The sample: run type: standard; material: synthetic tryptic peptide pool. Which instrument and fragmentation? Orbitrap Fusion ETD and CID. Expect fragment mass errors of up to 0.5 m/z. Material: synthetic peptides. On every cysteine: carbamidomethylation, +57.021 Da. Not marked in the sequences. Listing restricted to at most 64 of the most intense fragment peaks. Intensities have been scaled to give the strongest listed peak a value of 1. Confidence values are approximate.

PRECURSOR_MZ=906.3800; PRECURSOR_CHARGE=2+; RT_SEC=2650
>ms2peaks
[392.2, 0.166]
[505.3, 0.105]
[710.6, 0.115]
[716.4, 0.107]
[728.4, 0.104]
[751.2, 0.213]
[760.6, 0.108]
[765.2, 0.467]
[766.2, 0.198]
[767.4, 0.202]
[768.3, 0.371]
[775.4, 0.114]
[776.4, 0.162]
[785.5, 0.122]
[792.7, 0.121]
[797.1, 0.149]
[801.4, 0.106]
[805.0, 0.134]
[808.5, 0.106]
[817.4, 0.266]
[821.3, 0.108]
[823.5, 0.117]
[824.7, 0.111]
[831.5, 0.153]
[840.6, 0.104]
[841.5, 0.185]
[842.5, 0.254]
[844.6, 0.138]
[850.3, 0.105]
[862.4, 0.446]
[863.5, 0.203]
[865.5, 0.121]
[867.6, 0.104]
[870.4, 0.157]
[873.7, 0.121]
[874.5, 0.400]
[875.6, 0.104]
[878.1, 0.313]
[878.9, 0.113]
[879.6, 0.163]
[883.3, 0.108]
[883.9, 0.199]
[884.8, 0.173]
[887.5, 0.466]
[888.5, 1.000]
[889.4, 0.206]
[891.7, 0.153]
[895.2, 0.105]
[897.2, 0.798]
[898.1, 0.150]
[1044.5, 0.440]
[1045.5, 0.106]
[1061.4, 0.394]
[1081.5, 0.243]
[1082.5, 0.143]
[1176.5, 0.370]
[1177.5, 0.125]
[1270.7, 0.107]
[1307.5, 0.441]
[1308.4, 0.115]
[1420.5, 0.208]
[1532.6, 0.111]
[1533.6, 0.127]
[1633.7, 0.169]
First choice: FMILMDGVHPEM(ox)DTC (prob. 0.99)
PTMs: oxidation on M12
Formula: C76H118N18O25S4
Intensity explained: 35%
Backbone bonds with an ion: 9 of 14
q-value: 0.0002
Measured neutral mass: 1810.745 Da
Cleavage: one end was not made by the enzyme
Order not shown by the fragments: F1-M2, G7-H9, P10-E11, M12-D13
Assignments:
m/z 768.3: y(6)
m/z 1061.4: y(9)
m/z 1176.5: y(10)
m/z 1307.5: y(11)
m/z 1420.5: y(12)
m/z 1533.6: y(13)
m/z 392.2: b(3)
m/z 505.3: b(4)
m/z 751.2: b(6)
m/z 1044.5: b(9)
m/z 1270.7: b(11)
m/z 1532.6: b(13)
m/z 1633.7: b(14)
m/z 817.4: b(14)(2+)
m/z 897.2: prec-18(2+)
m/z 1045.5: b(9)+i
m/z 1177.5: y(10)+i
m/z 1308.4: y(11)+i